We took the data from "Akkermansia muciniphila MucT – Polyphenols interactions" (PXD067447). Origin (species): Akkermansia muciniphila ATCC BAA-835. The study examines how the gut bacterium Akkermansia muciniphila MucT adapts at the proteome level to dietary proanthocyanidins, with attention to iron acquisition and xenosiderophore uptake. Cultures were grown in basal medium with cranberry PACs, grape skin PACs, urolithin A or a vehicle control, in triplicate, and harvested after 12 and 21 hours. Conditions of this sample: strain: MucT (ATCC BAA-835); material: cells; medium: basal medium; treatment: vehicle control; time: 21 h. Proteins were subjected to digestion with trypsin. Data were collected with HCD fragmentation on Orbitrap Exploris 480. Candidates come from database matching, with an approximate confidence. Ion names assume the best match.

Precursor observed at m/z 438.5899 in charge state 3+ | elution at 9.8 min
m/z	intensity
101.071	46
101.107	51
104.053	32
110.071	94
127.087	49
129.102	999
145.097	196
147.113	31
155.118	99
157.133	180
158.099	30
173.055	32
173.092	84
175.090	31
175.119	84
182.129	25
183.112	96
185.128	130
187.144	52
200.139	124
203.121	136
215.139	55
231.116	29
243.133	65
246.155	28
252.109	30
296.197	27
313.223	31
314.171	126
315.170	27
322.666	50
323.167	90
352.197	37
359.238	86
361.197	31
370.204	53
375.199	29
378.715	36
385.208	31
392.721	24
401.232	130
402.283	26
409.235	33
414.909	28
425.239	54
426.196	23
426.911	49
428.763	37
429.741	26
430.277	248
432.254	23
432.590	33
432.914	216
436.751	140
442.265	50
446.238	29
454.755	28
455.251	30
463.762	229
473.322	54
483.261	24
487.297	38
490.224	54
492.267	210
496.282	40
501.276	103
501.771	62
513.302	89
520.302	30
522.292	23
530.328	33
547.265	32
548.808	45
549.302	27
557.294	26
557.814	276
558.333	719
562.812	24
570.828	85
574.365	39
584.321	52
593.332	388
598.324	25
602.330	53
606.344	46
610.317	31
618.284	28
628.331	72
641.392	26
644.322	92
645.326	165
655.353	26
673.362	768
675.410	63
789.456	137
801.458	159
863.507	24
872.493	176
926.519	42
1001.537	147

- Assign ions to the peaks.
  y2 = 246.155, y3 = 359.238, y4 = 430.277, y6 = 558.333, y7 = 673.362, y8 = 801.458, y8^2+ = 401.232, y9 = 872.493, y9^2+ = 436.751, y10 = 1001.537, y10^2+ = 501.276, y11^2+ = 557.814, y12^2+ = 593.332, b2 = 200.139, b3 = 313.223, b4 = 442.265, b5 = 513.302, b6 = 641.392, b7^2+ = 378.715, y7-18 = 655.353, y8-17^2+ = 392.721, y10-18^2+ = 492.267, y11-18^2+ = 548.808, y11-17^2+ = 549.302, y12-18^2+ = 584.321, b2-18 = 182.129, b2-17 = 183.112, b3-17 = 296.197, b4-17 = 425.239, b7-17^2+ = 370.204, a1 = 101.107, p-18^3+ = 432.590, p-17^3+ = 432.914, internal AI-28 = 157.133, internal DG = 173.055, internal AI = 185.128, internal IE-28 = 215.139, internal IE = 243.133, internal AIE = 314.171, internal AIEA = 385.208

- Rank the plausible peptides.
  KAIEAKDGAALRA - almost certain

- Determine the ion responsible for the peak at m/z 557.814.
  The peak at m/z 557.814 is assigned to y11^2+, which represents the last 11 residues (IEAKDGAALRA), charge 2+.

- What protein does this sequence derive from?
  Large ribosomal subunit protein bL20 (rplT, B2ULJ1), residues 115 to 127.

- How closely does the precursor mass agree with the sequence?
  Expected m/z 438.5894; deviation +1.2 ppm.